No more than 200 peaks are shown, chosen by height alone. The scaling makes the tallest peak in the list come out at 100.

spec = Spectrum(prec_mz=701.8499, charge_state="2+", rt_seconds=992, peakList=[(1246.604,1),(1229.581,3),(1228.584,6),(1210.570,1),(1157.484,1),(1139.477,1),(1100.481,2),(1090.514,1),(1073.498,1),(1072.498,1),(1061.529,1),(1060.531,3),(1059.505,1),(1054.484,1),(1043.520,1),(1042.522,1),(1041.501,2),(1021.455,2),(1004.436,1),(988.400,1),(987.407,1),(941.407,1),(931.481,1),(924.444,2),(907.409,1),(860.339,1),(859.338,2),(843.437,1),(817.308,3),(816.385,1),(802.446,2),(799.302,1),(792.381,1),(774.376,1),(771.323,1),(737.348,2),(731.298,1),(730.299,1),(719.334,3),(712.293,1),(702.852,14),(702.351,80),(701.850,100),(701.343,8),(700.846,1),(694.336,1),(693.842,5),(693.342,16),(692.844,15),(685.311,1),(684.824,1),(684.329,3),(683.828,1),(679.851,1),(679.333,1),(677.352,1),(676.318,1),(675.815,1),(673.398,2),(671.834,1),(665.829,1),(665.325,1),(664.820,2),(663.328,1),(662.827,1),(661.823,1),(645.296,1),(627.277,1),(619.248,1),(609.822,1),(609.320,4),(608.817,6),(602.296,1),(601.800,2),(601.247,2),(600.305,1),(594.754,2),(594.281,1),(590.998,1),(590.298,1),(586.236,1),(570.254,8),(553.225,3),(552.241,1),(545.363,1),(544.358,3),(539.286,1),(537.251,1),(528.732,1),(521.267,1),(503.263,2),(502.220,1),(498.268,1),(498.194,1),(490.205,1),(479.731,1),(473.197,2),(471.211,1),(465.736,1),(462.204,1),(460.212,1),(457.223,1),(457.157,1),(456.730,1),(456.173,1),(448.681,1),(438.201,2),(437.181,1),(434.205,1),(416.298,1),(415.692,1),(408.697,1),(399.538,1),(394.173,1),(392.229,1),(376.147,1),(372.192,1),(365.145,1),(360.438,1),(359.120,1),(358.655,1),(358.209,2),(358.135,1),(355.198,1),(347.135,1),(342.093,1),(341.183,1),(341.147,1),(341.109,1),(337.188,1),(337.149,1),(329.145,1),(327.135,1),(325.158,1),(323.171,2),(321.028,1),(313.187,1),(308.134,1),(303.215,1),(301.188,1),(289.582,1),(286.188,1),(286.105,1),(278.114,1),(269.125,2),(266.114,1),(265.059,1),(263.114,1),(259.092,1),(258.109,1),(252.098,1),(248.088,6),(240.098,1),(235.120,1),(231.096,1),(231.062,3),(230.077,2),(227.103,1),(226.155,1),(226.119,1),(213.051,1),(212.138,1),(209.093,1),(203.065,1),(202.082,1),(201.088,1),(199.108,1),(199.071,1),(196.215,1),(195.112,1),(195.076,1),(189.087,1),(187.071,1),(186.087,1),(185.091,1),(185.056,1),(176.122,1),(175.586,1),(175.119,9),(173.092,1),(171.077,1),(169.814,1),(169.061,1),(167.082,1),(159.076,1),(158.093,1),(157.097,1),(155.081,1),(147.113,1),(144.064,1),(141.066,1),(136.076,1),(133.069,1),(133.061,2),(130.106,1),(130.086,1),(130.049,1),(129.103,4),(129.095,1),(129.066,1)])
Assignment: E(+57.02)REEEEQLKR
Est. probability: 80%
Next best: other (confidence 20%)
Fragment matches:
y1-NH3	158.09
a1	159.08
y1	175.12
y1 iso1	176.12
EE-CO internal	231.10
EQ-H2O internal	240.10
EQ internal	258.11
EE internal	259.09
y2-NH3	286.19
y2	303.22
b2-H2O	325.16
y3	416.30
y4	544.36
y4 iso1	545.36
y9-NH3++	600.31
b4	601.25
y9++	608.82
y9++ iso1	609.32
y9++ iso2	609.82
y5	673.40
p-H2O++	692.84
p-NH3++	693.34
p-NH3++ iso1	693.84
p++	701.85
p++ iso1	702.35
p++ iso2	702.85
b5-H2O	712.29
b5	730.30
b5 iso1	731.30
y6	802.45
b6	859.34
b6 iso1	860.34
y7	931.48
b7	987.41
y8-H2O	1042.52
y8-NH3	1043.52
y8	1060.53
y8 iso1	1061.53
b8	1100.48
b9-H2O	1210.57
b9	1228.58
b9 iso1	1229.58

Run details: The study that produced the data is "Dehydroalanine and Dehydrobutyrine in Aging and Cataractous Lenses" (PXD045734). Sampled organism(s): Homo sapiens. Sample conditions: material: lens fiber cells; extract: urea-insoluble fraction. Cleaved with trypsin. The measurements used Q Exactive as the mass spectrometer and HCD for fragmentation.